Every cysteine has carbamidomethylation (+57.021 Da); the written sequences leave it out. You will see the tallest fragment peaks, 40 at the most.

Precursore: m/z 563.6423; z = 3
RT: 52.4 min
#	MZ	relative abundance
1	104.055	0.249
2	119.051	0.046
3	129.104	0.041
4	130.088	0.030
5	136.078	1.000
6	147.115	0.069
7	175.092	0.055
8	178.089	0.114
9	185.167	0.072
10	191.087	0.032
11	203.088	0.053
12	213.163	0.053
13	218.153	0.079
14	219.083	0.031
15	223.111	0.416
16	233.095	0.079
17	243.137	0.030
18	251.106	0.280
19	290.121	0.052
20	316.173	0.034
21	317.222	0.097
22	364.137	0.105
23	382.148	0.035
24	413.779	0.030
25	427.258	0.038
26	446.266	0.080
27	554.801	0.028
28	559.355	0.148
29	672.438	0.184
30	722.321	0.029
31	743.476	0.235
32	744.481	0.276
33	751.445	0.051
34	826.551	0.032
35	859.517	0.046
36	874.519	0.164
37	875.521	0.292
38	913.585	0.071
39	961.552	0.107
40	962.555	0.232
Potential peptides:
1. SAEHEVSVVSAFSVIK	uncertain, 60%
Measured neutral mass: 1687.905 Da
Peaks accounted for: 130.09 is y1-NH3, 147.12 is y1, 722.32 is b7-H2O, 751.45 is y7

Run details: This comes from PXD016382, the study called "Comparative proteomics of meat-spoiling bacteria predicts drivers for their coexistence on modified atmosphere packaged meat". Experimental condition: material: bacterial cells; medium: meat simulation medium; time: exponential growth phase. Enzyme: trypsin. The spectra come from Q Exactive HF-X, and fragmentation was by HCD.